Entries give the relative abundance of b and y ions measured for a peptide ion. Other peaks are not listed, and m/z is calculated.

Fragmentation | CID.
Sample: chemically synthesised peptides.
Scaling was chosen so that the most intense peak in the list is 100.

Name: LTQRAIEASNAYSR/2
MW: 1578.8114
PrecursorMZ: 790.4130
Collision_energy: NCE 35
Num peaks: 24
262.151 1 y2
425.214 4 y3
496.251 5 y4
499.299 9 b4
542.791 3 b10++
570.336 4 b5
578.309 8 b11++
610.294 8 y5
619.318 5 y11++
659.841 5 b12++
683.420 13 b6
697.326 11 y6
733.871 4 y13++
768.363 100 y7
812.462 39 b7
883.500 9 b8
897.406 25 y8
970.532 4 b9
1010.490 17 y9
1081.527 32 y10
1084.575 8 b10
1155.612 11 b11
1318.675 7 b12
1405.707 9 b13

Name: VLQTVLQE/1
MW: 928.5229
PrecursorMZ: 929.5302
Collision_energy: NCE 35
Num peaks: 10
341.218 13 b3
389.203 4 y3
442.266 14 b4
488.271 6 y4
541.334 92 b5
589.319 14 y5
654.419 100 b6
717.378 16 y6
782.477 84 b7
830.462 2 y7

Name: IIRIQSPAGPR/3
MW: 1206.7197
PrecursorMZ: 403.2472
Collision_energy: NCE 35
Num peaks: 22
175.119 2 y1
200.619 3 y4++
227.175 12 b2
249.145 100 y5++
272.172 3 y2
292.661 14 y6++
312.713 21 b5++
329.193 20 y3
356.229 49 b6++
383.277 10 b3
400.230 2 y4
413.233 1 y8++
440.274 8 b8++
468.785 2 b9++
491.283 68 y9++
496.361 3 b4
497.283 59 y5
547.825 25 y10++
584.315 18 y6
624.419 10 b5
711.451 31 b6
712.374 12 y7